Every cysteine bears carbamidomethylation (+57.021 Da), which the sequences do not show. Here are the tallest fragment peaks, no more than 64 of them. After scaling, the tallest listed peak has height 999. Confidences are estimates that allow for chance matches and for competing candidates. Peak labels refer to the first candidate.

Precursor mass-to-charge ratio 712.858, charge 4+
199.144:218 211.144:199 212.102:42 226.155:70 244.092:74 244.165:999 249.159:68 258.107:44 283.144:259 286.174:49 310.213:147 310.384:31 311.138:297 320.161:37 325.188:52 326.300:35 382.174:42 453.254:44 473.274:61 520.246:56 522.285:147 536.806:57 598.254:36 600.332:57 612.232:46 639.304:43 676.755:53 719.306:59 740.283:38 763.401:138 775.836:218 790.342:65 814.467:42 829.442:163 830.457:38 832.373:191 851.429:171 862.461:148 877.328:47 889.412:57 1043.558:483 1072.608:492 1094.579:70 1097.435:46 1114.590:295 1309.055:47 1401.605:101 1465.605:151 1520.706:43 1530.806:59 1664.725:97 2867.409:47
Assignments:
y2 +PK: 244.165
y5 +IQD: 600.332
y6 +Y: 763.401
y7 +V: 862.461
y9 +PL: 1072.608
y9++: 536.806
y18++: 1094.579
b2 +VV: 199.144
b3 +S: 286.174
b13++: 775.836
b14++ +L: 832.373
y2-H2O: 226.155
int(PL): 211.144
int(EN): 244.092
int(PLV): 310.213
int(PLN): 325.188
int(PLVY): 473.274
Sequence: VVSMDENFHPLNELIPLVYIQDPK with a potassium ion in place of a proton (+37.956 Da) (unlocalised)
Certainty: low
Measured neutral mass: 2847.403 Da

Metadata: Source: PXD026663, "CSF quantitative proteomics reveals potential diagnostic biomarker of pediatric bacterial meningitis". Species sampled: Homo sapiens. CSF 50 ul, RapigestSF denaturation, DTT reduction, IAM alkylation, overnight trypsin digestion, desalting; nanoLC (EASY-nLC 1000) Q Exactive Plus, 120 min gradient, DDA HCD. Sample conditions: material: cerebrospinal fluid. Protease for the digest: trypsin. Peaks come from MaxQuant's processed lists, in which most multiply charged fragments are given as 1+.